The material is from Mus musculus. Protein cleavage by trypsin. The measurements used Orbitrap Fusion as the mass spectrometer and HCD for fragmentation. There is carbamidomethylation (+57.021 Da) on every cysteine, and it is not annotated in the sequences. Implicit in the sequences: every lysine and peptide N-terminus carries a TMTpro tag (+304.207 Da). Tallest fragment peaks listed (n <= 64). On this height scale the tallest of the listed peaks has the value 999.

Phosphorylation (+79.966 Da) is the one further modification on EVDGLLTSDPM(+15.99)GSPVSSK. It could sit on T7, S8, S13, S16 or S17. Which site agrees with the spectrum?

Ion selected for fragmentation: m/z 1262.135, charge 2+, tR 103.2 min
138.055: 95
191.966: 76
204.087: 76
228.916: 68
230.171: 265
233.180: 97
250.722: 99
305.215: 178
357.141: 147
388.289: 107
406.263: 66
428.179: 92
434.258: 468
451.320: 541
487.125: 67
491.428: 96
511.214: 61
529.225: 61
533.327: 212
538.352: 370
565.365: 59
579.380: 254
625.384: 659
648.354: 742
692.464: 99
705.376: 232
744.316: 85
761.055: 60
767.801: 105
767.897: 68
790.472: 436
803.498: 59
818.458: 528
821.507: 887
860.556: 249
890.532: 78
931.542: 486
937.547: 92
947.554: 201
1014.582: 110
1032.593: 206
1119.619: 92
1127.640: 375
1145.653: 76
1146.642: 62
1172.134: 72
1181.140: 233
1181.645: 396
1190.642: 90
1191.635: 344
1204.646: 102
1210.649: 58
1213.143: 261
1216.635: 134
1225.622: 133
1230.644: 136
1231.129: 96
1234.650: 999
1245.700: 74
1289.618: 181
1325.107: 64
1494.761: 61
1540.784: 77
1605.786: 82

The peptide is EVDGLLTSDPM(+15.99)GS(+79.97)PVSSK; the site is S13. There is a fit between y3 at 625.384 and y5 at 821.507 and S13, and none between y3 at 625.384 and y5 at 821.507 and S16. What is seen for y2 at 538.352, y3 at 625.384 and y5 at 821.507 fits S13 and does not fit S17. The site that agrees with b8 at 1119.619, b9 at 1234.650 and y9 at 1289.618 is S13 and not S8.

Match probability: 99%
Ions assigned: y1 451.320, y2 538.352, y3 625.384, y5 821.507, y9 1289.618, b1 434.258, b2 533.327, b3 648.354, b4 705.376, b5 818.458, b6 931.542, b7 1032.593, b8 1119.619, b9 1234.650, y5-H2O 803.498, y6-H3PO4 890.532, y7-H3PO4 947.554, y9-H3PO4 1191.635, y9-CH4SO 1225.622, b7-H2O 1014.582, b9-H2O 1216.635, a1 406.263, precursor-H3PO4^2+ 1213.143, intact tag 305.215